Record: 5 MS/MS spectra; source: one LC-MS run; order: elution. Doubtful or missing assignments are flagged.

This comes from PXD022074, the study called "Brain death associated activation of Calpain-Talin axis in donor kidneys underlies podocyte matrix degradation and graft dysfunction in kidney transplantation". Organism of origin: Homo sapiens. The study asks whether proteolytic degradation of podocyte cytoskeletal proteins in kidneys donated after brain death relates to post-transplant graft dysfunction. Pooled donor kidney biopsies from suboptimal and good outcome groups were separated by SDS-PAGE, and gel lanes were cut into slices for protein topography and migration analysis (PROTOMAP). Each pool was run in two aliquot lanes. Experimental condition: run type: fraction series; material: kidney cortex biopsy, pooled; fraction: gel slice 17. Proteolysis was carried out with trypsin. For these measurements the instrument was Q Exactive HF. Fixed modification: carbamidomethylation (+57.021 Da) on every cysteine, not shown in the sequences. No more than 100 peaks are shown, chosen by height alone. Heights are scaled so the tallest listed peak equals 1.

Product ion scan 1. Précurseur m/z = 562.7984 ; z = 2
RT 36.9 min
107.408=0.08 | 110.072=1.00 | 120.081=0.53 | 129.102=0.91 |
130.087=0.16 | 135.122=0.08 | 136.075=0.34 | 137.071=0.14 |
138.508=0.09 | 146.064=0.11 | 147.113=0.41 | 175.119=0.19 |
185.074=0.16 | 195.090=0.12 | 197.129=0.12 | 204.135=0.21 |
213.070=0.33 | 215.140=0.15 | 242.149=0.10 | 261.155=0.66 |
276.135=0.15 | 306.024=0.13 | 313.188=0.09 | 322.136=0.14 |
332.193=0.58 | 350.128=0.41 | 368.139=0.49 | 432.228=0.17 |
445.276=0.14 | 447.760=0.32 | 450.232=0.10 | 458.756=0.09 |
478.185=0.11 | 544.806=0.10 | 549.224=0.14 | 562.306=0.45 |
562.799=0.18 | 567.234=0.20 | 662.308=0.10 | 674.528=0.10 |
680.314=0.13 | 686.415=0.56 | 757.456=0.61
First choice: [Delta:H(2)C(2)]-M[Oxidation]GHAGAIIAGGK (prob. 75%); something unlisted (prob. 25%)
Assigned peaks:
110.072,Imm-H
129.102,y(1)-18
130.087,y(1)-17
146.064,a(1)
147.113,y(1)
195.090,int GH
204.135,y(2)
213.070,b(2)-18
242.149,int GAI
261.155,y(3)
313.188,int AGAI
332.193,y(4)
350.128,b(3)-18
368.139,b(3)
445.276,y(5)
447.760,y(10)^2+
478.185,b(5)-18
549.224,b(6)-18
562.799,parent^2+
567.234,b(6)
662.308,b(7)-18
680.314,b(7)
686.415,y(8)
757.456,y(9)

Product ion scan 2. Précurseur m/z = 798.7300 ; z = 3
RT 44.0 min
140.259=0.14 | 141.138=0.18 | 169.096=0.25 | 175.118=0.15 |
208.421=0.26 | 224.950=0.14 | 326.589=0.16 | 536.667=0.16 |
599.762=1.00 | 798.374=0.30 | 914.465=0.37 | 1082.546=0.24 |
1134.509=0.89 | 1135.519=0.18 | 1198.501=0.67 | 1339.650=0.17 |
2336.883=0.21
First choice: KTAAGVMPSAPAIPGTNM[Oxidation]YNTER with an M+1 precursor (prob. 55%); something unlisted (prob. 45%)
Assigned peaks:
169.096,int AP
175.118,y(1)
599.762,y(10)^2+
914.465,b(10)
1082.546,b(12)
1134.509,y(10)-64
1135.519,y(10)-64 iso1
1198.501,y(10)

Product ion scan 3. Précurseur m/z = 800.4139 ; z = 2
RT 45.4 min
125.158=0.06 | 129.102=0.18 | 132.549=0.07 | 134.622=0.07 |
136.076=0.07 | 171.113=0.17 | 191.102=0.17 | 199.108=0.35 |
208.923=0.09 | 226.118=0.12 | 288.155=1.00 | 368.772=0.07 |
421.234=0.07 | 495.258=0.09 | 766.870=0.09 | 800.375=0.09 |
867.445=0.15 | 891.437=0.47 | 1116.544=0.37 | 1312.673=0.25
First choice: [Delta:H(2)C(2)]-GGKPEPPAMPQPVPTA (prob. 25%); something unlisted (prob. 75%)
Assigned peaks:
171.113,int PT-28
191.102,y(2)
199.108,int PT
226.118,int PQ
288.155,y(3)
495.258,b(5)
891.437,b(9)
1116.544,b(11)
1312.673,b(13)

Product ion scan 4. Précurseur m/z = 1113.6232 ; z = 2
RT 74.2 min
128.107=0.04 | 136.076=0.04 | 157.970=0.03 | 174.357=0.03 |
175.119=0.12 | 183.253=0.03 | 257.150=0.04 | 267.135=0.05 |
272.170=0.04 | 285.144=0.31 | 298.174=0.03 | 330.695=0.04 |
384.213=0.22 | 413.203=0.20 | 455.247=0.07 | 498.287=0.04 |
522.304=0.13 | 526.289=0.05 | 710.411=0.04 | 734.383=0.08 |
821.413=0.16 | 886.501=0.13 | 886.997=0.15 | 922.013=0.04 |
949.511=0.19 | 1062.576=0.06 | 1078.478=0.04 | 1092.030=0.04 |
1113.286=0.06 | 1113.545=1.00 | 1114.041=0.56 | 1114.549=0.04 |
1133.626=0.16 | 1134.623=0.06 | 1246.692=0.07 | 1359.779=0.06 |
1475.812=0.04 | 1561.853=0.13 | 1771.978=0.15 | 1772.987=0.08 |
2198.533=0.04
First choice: [Acetyl]-LEVAPISDIIAIKSPDTFVR (prob. 85%); something unlisted (prob. 15%)
Assigned peaks:
128.107,a(1)
175.119,y(1)
257.150,a(2)
267.135,b(2)-18
285.144,b(2)
298.174,int PIS
384.213,b(3)
413.203,int PISD
455.247,b(4)
522.304,y(4)
526.289,int PISDI
734.383,y(6)
821.413,y(7)
886.501,y(16)^2+
886.997,y(16)^2+ iso1
922.013,y(17)^2+
949.511,y(8)
1062.576,y(9)
1133.626,y(10)
1134.623,y(10) iso1
1246.692,y(11)
1359.779,y(12)
1475.812,b(14)-17
1561.853,y(14)
1771.978,y(16)
1772.987,y(16) iso1

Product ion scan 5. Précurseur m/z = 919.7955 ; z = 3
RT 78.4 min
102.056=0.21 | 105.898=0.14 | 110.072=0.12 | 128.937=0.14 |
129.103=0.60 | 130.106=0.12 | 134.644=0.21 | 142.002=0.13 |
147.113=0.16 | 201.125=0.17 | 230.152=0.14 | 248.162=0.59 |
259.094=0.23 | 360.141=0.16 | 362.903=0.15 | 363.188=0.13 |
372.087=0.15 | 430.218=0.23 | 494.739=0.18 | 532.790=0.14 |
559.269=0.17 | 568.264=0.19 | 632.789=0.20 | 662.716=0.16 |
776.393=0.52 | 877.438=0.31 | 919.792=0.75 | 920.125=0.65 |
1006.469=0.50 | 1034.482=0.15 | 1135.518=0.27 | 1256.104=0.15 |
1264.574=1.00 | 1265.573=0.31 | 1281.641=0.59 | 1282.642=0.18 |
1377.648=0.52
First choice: [Acetyl]-FRSETITEEELVGLMNKFVEDTK (prob. 35%); something unlisted (prob. 65%)
Assigned peaks:
102.056,Imm-E
129.103,y(1)-18
130.106,y(1)-18 iso1
147.113,y(1)
230.152,y(2)-18
248.162,y(2)
259.094,int EE
360.141,int TEE
363.188,y(3)
430.218,b(7)-18^2+
494.739,b(8)-18^2+
559.269,b(9)-18^2+
568.264,b(9)^2+
632.789,b(10)^2+
776.393,b(6)
877.438,b(7)
919.792,parent^3+
920.125,parent^3+ iso1
1006.469,b(8)
1135.518,b(9)
1264.574,b(10)
1265.573,b(10) iso1
1281.641,y(11)
1282.642,y(11) iso1
1377.648,b(11)